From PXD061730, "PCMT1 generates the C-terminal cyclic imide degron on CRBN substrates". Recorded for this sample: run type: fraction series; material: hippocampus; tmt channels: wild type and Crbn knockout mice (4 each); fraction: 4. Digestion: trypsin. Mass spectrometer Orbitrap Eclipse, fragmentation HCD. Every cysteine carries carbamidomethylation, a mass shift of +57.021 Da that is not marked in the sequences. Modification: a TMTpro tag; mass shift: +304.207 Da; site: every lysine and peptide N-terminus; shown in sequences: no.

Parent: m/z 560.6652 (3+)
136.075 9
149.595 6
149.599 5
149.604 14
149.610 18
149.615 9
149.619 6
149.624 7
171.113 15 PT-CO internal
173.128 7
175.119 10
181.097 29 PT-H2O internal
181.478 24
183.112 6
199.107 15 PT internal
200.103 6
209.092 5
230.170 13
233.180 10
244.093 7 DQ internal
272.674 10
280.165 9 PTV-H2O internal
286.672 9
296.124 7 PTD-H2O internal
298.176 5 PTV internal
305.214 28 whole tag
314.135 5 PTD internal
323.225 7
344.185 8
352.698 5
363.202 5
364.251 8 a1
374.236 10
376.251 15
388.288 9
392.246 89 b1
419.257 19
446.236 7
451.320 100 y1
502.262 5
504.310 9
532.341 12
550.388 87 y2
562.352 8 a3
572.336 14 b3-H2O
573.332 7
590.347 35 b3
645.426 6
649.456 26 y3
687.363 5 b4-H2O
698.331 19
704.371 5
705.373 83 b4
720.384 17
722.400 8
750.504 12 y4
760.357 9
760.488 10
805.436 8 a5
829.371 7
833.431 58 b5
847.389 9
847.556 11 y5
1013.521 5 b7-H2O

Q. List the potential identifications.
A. SPTDQPTVVK (prob. 99%)

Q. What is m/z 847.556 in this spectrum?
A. The m/z 847.556 peak is y5, meaning the last 5 residues (PTVVK), charge 1+.